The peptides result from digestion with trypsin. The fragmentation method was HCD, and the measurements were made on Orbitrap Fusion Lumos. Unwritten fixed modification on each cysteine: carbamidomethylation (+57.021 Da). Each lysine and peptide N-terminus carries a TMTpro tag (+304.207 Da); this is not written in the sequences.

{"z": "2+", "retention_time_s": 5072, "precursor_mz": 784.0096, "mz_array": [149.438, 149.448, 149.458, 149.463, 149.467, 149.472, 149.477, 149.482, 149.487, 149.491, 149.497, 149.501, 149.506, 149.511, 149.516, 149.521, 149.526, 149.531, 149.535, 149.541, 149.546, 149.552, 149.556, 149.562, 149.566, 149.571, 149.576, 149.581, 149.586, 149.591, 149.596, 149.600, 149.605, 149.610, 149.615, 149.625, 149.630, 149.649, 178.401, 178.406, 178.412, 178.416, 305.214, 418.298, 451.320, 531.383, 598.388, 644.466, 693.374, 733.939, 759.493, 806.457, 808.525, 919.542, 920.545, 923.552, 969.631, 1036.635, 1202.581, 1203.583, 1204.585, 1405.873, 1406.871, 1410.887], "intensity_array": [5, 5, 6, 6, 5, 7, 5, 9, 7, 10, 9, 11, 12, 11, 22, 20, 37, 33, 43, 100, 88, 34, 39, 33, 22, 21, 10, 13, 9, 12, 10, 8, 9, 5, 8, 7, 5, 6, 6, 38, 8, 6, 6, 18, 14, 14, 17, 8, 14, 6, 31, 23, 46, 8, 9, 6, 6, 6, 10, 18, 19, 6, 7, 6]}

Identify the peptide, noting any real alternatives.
{"LILDPIFK": 0.99}

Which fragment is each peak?
* 451.320 = y1
* 598.388 = y2
* 808.525 = y4
* 923.552 = y5
* 1036.635 = y6
* 418.298 = b1
* 531.383 = b2
* 644.466 = b3
* 759.493 = b4
* 969.631 = b6
* 305.214 = cleaved tag

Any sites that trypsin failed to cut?
None were missed.

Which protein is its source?
Elongation factor 2 (EEF2, P13639), residues 292 to 299.